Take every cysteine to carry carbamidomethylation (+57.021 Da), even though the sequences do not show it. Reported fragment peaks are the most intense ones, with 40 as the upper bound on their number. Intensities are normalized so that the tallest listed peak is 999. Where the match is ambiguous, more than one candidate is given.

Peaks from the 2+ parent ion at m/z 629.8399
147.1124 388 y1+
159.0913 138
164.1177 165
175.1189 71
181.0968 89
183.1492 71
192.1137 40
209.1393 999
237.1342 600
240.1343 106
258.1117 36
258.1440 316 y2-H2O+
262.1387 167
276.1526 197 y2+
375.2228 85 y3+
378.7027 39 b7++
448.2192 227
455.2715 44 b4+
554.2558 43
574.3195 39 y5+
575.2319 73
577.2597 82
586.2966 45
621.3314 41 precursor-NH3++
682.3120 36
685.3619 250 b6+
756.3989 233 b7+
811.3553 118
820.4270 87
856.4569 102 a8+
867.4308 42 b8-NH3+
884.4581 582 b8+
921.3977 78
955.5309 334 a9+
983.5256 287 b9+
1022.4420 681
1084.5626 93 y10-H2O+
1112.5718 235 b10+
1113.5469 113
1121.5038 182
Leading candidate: RGLQTEAQVEK
Chance of being right: 99%
Not ruled out: none close
Modifications: none
Elemental formula: C52H91N17O19
Protein: CTTNBP2 N-terminal-like protein (CTTNBP2NL, Q9P2B4)
Protein positions: 227-237
Protein's organism: Homo sapiens

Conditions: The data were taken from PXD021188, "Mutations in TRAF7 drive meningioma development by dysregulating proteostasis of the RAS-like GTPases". Sample from Homo sapiens. The study asks how loss of the E3 ubiquitin ligase TRAF7, mutated in meningioma, rewires the proteome of primary meningeal cells. These shotgun proteome runs likely compare TRAF7 knockdown (shTRAF7) with GFP control knockdown (shGFP), in triplicate. Recorded for this sample: material: primary meningeal cells; extract: tryptic digest, total proteome. Protein digestion was performed with trypsin. Mass spectrometer used: Q Exactive HF.